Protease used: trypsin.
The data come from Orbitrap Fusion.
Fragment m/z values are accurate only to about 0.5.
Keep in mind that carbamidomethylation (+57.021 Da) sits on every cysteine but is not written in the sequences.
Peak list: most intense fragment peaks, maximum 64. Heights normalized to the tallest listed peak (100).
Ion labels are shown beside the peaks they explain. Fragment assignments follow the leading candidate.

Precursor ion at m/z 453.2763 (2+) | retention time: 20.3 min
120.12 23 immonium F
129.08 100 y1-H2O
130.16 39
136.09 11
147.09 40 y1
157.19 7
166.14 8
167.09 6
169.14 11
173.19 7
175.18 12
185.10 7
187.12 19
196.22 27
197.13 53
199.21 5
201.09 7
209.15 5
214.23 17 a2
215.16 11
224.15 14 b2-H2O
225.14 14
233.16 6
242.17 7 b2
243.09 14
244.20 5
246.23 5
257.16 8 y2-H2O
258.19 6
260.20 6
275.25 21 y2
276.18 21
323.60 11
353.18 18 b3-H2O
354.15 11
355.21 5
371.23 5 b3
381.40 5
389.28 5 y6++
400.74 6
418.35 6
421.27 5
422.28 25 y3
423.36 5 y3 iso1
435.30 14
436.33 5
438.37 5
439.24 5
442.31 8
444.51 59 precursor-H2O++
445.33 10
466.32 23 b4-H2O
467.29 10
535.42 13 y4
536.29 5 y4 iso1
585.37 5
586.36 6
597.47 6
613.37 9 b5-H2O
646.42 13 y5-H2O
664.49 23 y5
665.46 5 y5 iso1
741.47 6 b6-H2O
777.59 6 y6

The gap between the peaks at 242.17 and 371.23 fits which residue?
The gap amounts to 129.06; the matching residue is glutamate (E) at residue mass 129.04.

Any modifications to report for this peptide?
No modifications to list.

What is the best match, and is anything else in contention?
QIELFKK
Conf.: very high
Other candidates: none found

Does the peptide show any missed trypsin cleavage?
Missed cleavage count: 1; located after K6.

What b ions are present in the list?
b2 and b3.

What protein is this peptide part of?
1-(5-phosphoribosyl)-5-[(5-phosphoribosylamino)methylideneamino] imidazole-4-carboxamide isomerase (hisA, P57205), residues 61 to 67.

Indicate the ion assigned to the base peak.
Peak m/z 129.08 -> y1-H2O: the last residue (K), charge 1+ after loss of water.